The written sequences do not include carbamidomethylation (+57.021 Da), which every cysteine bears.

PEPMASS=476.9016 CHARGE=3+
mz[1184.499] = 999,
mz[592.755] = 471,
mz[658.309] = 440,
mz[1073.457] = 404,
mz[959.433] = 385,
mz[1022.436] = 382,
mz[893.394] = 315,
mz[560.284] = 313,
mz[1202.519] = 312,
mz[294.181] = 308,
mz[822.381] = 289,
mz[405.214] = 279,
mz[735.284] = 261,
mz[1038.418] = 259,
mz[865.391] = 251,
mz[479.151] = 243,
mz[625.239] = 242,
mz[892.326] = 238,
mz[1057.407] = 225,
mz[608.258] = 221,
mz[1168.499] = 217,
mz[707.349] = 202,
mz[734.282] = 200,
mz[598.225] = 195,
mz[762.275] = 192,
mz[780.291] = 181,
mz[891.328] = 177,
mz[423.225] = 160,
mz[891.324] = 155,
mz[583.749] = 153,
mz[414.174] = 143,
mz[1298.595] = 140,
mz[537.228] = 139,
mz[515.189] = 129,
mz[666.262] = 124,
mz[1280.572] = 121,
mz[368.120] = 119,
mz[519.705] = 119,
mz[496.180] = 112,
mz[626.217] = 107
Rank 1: ILQDHDFHEFK (99%)
Modified residues: none
Calculated monoisotopic mass: 1427.6834 Da
Precursor mass error: -0.3 ppm
Share of listed intensity explained: 48%
Backbone bonds with an ion: 8 of 10
Order not shown by the fragments: Q3-D4, F10-K11
Marked peaks:
mz[1184.499] = 999 <y9-18>,
mz[592.755] = 471 <y9-18^2>,
mz[658.309] = 440 <y10^2>,
mz[1073.457] = 404 <none>,
mz[959.433] = 385 <y7>,
mz[1022.436] = 382 <none>,
mz[893.394] = 315 <none>,
mz[560.284] = 313 <y4>,
mz[1202.519] = 312 <y9>,
mz[294.181] = 308 <y2>,
mz[822.381] = 289 <y6>,
mz[405.214] = 279 <y3-18>,
mz[735.284] = 261 <none>,
mz[1038.418] = 259 <none>,
mz[865.391] = 251 <none>,
mz[479.151] = 243 <none>,
mz[625.239] = 242 <none>,
mz[892.326] = 238 <none>,
mz[1057.407] = 225 <none>,
mz[608.258] = 221 <none>,
mz[1168.499] = 217 <none>,
mz[707.349] = 202 <y5>,
mz[734.282] = 200 <none>,
mz[598.225] = 195 <none>,
mz[762.275] = 192 <none>,
mz[780.291] = 181 <none>,
mz[891.328] = 177 <none>,
mz[423.225] = 160 <y3>,
mz[891.324] = 155 <none>,
mz[583.749] = 153 <none>,
mz[414.174] = 143 <int. FHE>,
mz[1298.595] = 140 <y10-17>,
mz[537.228] = 139 <none>,
mz[515.189] = 129 <int. DHDF>,
mz[666.262] = 124 <none>,
mz[1280.572] = 121 <none>,
mz[368.120] = 119 <int. DHD>,
mz[519.705] = 119 <none>,
mz[496.180] = 112 <int. QDHD>,
mz[626.217] = 107 <none>

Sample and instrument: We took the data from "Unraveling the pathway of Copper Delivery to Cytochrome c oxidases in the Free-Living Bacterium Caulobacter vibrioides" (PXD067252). Source organism: Caulobacter vibrioides NA1000. The sample: strain: NA1000; material: whole cells. Peptides were produced with trypsin as the protease. Data acquired on timsTOF Pro.